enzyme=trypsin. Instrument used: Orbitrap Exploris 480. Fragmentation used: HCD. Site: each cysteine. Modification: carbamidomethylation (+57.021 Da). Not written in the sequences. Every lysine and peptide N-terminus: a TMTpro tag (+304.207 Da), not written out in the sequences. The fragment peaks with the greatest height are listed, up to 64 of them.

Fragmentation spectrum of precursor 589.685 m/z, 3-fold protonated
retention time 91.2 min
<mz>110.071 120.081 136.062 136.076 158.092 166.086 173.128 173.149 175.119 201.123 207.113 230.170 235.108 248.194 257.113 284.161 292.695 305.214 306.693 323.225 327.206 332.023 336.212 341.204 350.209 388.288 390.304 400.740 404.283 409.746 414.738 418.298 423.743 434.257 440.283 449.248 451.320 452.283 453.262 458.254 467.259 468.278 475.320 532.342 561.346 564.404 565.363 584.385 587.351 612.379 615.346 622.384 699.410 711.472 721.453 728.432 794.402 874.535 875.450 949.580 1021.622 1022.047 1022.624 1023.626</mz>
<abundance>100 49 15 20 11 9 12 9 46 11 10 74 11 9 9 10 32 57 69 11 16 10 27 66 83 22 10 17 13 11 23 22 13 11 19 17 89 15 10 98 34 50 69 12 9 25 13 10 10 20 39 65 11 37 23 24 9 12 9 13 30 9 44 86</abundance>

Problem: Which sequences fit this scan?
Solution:
* LGHSFSLVGNK: almost certain, 99%

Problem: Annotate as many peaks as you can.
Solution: [(451.320, "y1 +K"), (565.363, "y2 +N"), (622.384, "y3 +G"), (721.453, "y4 +V"), (418.298, "b1 +L"), (475.320, "b2 +G"), (612.379, "b3 +H"), (306.693, "b3++"), (699.410, "b4 +S"), (350.209, "b4++"), (423.743, "b5++ +F"), (467.259, "b6++ +S"), (452.283, "y6-H2O++"), (341.204, "b4-H2O++"), (414.738, "b5-H2O++"), (458.254, "b6-H2O++"), (390.304, "a1"), (584.385, "a3"), (173.128, "int(SL-CO)"), (201.123, "int(SL)"), (207.113, "int(SF-CO)"), (235.108, "int(SF)"), (110.071, "H immonium"), (120.081, "F immonium"), (305.214, "whole tag")]